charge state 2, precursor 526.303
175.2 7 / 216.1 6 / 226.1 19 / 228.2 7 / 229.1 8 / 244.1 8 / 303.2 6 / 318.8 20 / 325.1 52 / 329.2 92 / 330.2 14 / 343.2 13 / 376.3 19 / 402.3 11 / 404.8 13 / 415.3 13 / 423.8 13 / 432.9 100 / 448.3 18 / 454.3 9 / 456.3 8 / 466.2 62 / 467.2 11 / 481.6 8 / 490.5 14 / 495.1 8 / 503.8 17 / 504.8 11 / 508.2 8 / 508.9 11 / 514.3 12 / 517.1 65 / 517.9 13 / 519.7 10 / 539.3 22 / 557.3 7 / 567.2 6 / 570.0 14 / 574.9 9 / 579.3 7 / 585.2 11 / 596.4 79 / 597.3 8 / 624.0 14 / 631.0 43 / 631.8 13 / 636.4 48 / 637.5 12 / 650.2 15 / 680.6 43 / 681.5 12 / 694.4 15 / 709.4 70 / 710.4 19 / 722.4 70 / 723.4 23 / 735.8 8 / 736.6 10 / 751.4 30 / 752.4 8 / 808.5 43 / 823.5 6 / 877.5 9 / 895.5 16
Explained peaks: {"175.2": "y1 +R", "303.2": "y2 +Q", "402.3": "y3 +V", "539.3": "y4 +H", "596.4": "y5 +G", "709.4": "y6 +L", "808.5": "y7 +V", "404.8": "y7^2+", "895.5": "y8 +S", "448.3": "y8^2+", "244.1": "b2 +[+57.0215]-VS", "343.2": "b3 +V", "456.3": "b4 +L", "877.5": "b8", "579.3": "y5-NH3", "226.1": "b2-H2O", "325.1": "b3-H2O", "216.1": "a2", "517.1": "p-H2O^2+", "597.3": "y5 isotope", "710.4": "y6 isotope"}
Best candidate: [+57.0215]-VSVLGHVQR (tentative)
Neutral mass: 1050.591 Da

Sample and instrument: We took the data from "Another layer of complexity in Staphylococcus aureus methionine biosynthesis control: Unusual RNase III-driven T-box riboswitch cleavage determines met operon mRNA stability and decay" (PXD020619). The sample was obtained from Staphylococcus aureus subsp. aureus str. Newman. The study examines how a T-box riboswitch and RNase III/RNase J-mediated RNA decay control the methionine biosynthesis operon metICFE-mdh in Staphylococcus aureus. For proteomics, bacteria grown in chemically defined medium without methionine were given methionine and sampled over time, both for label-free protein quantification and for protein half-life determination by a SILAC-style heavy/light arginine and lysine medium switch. Sample conditions: strain: Newman; material: cells; medium: chemically defined medium without methionine; treatment: methionine addition after methionine deprivation; dose: 10 mM methionine; time: 240 min after methionine addition; method: Orbitrap Elite, label-free. Protein cleavage by trypsin. Acquired with CID fragmentation. Fragment tolerance: 0.5 m/z.